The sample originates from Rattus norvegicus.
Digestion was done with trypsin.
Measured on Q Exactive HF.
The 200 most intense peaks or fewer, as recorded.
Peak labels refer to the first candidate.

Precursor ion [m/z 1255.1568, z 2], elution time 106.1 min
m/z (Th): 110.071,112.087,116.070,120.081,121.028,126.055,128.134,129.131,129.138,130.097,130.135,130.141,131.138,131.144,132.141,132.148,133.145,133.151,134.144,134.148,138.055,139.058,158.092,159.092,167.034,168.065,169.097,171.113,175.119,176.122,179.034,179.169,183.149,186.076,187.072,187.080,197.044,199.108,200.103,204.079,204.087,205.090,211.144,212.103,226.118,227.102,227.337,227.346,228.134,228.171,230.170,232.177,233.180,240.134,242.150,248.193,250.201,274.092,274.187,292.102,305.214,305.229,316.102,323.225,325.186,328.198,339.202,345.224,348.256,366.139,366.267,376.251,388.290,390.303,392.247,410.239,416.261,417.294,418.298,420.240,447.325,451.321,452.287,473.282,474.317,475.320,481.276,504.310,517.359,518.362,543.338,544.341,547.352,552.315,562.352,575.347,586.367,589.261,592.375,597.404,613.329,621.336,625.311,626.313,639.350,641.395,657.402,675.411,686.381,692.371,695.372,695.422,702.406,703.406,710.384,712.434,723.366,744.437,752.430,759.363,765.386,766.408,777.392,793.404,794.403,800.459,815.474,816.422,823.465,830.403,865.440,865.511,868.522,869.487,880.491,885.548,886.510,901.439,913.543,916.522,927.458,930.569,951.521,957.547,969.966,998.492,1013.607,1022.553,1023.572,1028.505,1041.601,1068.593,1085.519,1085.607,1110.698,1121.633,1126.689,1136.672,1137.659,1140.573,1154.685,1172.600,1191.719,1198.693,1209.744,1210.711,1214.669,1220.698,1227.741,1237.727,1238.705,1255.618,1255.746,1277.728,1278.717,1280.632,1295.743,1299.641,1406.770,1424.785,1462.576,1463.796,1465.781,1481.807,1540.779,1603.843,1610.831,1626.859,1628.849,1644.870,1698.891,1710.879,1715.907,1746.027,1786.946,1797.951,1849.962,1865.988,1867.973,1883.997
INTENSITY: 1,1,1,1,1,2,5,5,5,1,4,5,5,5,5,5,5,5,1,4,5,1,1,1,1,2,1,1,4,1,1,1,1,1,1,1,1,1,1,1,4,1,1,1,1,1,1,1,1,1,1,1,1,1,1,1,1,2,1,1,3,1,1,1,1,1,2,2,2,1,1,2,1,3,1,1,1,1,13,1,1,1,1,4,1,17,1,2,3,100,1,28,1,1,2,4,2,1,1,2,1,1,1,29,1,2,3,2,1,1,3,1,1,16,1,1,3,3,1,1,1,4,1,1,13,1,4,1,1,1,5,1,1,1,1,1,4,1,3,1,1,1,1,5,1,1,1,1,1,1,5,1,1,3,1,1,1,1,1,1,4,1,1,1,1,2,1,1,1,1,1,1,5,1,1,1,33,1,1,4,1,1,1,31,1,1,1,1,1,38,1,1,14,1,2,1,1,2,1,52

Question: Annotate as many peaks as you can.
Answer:
112.087  imm(R-NH3)
128.134  reporter ion
129.131  reporter ion
129.138  reporter ion
130.135  reporter ion
130.141  reporter ion
131.138  reporter ion
131.144  reporter ion
132.141  reporter ion
132.148  reporter ion
133.145  reporter ion
133.151  reporter ion
134.144  reporter ion
134.148  reporter ion
158.092  y1-NH3
169.097  int(PA)
171.113  int(LG)
175.119  y1
176.122  y1 isotope
183.149  int(PL-CO)
187.072  int(GE)
199.108  int(EP-CO)
200.103  int(QA)
211.144  int(PL)
227.102  int(EP)
240.134  int(PAA)
242.150  int(LQ)
274.187  y2
305.214  intact tag
328.198  y3-NH3
339.202  int(PLQ)
345.224  y3
390.303  a1
410.239  int(PLQA)
416.261  y4
418.298  b1
447.325  a2
473.282  y5
475.320  b2
481.276  int(PLQAA)
552.315  int(PLQAAA)
586.367  y6
589.261  int(PAAYGE)
626.313  b3
657.402  y7
695.372  a4
723.366  b4
744.437  y8
766.408  a5
794.403  b5
815.474  y9
865.440  b6
869.487  y10-NH3
886.510  y10
957.547  y11
1028.505  b7
1085.519  b8
1085.607  y12
1198.693  y13
1277.728  y14-H2O
1278.717  y14-NH3
1295.743  y14
1406.770  y15-H2O
1424.785  y15
1463.796  y16-H2O
1481.807  y16
1626.859  y17-H2O
1644.870  y17
1698.891  y18-NH3
1715.907  y18
1786.946  y19
1865.988  y20-H2O
1883.997  y20

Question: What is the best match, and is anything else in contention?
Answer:
1. (tmtpro)-LGC(triox)PAAYGEPLQAAASALGAAVR - 90%

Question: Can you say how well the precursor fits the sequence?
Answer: Using the theoretical m/z of 1255.1556, one obtains an error of +0.9 ppm.

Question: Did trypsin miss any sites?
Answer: No, none.